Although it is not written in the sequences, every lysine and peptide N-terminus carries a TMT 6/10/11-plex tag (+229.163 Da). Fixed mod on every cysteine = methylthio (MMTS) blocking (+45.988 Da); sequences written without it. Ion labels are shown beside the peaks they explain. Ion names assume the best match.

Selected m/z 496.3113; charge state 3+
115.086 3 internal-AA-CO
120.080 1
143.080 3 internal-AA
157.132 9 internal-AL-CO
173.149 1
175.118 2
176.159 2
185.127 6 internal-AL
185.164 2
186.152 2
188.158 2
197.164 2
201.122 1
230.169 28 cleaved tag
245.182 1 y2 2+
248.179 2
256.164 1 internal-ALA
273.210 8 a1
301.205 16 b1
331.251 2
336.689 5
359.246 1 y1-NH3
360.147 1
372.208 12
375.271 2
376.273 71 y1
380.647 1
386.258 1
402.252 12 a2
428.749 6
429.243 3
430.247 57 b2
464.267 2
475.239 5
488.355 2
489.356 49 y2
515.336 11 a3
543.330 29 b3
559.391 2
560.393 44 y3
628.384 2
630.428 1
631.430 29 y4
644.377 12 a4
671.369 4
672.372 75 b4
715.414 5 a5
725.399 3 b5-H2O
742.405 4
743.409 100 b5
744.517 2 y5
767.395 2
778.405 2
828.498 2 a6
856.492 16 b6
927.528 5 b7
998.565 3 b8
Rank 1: AEIEALAALK
How sure: near certain
Modifications: only the fixed ones
Elemental formula: C62[13C]8H121N13[15N]2O19
Monoisotopic mass: 1485.9172 Da
Error: -3.5 ppm
Matched intensity: 89%
Cleavages seen: 9 of 9
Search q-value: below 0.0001

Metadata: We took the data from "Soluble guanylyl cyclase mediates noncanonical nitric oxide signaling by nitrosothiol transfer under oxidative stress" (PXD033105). Organisms in this study: Mus musculus and Rattus norvegicus. The digest was prepared with trypsin. Run on Q Exactive HF.